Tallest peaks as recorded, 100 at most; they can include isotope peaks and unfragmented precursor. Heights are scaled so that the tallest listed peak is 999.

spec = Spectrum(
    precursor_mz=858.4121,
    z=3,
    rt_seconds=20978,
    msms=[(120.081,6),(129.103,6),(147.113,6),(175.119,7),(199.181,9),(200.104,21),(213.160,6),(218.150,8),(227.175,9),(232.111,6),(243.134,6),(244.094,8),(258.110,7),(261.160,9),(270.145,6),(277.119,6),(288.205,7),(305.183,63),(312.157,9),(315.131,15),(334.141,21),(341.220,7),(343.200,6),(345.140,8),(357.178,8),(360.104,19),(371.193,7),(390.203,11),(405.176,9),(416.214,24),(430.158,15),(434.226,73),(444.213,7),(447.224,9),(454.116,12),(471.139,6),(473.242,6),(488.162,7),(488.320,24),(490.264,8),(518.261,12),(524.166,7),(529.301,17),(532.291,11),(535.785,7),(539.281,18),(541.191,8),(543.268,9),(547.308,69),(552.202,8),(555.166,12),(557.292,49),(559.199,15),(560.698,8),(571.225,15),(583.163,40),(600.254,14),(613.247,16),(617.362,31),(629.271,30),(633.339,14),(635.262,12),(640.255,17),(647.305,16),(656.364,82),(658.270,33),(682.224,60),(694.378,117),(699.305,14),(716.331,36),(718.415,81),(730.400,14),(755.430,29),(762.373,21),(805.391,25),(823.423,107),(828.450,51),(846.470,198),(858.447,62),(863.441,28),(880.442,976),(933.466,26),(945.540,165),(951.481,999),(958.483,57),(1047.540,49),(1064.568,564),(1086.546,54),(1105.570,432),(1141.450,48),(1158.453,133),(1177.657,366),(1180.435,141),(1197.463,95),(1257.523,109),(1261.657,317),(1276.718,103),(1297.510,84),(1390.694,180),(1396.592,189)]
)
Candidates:
1. AQDDEVGDGTTSVVLLAGEFLESAK with a sodium ion in place of a proton (+21.982 Da); the site is not settled | 0.90
Peak labels:
147.113 y1
218.150 y2
305.183 y3
434.226 y4
547.308 y5
694.378 y6
823.423 y7
880.442 y8
951.481 y9
1064.568 y10
1177.657 y11
1276.718 y12
958.483 y19(2+)
200.104 b2
315.131 b3
430.158 b4
559.199 b5
658.270 b6
1297.510 b13
1396.592 b14
129.103 y1-18
416.214 y4-18
529.301 y5-18
933.466 y9-18
1047.540 y10-17
541.191 b5-18
640.255 b6-18
1180.435 b12-18
199.181 int LL-28
213.160 int VL
227.175 int LL
243.134 int LE
244.094 int QD
258.110 int AGE
261.160 int FL
277.119 int EF
334.141 int GEF
360.104 int DDE
371.193 int LAGE
390.203 int EFL
405.176 int AGEF
447.224 int GEFL
488.162 int QDDE
120.081 immonium F

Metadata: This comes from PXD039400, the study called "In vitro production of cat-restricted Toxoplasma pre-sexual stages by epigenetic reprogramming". Organisms in this study: Homo sapiens and Toxoplasma gondii RH. Experimental condition: strain: RH AP2XII-1 mAID / AP2XI-2 mAID; material: infected human foreskin fibroblast cells; genotype: AP2XII-1 and AP2XI-2 conditional double knockdown (auxin-inducible degron); treatment: indole-3-acetic acid (AP2 depletion); time: 48 h; medium: DMEM with 10% fetal bovine serum. The digesting enzyme was trypsin. Measurements were performed with Q Exactive HF as the instrument.